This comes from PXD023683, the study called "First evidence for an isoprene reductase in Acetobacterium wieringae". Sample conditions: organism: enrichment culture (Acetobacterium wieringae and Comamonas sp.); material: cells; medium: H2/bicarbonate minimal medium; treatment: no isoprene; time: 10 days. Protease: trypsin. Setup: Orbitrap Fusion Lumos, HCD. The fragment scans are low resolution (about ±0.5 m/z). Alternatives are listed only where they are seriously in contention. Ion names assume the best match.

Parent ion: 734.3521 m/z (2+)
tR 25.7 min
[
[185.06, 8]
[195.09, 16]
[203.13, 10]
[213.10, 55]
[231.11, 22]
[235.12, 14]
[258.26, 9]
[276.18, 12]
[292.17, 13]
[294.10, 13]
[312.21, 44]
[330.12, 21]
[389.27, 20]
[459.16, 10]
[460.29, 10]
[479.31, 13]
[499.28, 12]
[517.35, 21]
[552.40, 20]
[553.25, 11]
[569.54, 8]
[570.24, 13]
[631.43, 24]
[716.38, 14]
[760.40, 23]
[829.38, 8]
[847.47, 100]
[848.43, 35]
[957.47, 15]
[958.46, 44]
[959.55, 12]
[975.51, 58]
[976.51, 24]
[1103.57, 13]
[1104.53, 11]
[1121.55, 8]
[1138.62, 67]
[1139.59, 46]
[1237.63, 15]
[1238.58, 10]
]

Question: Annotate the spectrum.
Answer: 276.18 = y2, 389.27 = y3, 460.29 = y4, 517.35 = y5, 631.43 = y6, 760.40 = y7, 847.47 = y8, 975.51 = y9, 1138.62 = y10, 569.54 = y10 2+, 1237.63 = y11, 231.11 = b2, 330.12 = b3, 258.26 = y2-H2O, 499.28 = y5-H2O, 829.38 = y8-H2O, 957.47 = y9-H2O, 958.46 = y9-NH3, 479.31 = y9-H2O 2+, 1121.55 = y10-NH3, 213.10 = b2-H2O, 312.21 = b3-H2O, 203.13 = a2, 848.43 = y8 isotope, 959.55 = y9-NH3 isotope, 976.51 = y9 isotope, 1139.59 = y10 isotope, 1238.58 = y11 isotope

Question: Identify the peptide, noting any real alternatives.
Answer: {"ETVYQSENGAIEK": "99%"}

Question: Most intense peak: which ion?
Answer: At m/z 847.47 the ion is y8, which denotes the last 8 residues (SENGAIEK), charge 1+.

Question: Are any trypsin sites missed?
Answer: None present.

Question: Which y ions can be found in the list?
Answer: y2, y3, y4, y5, y6, y7, y8, y9, y10 and y11.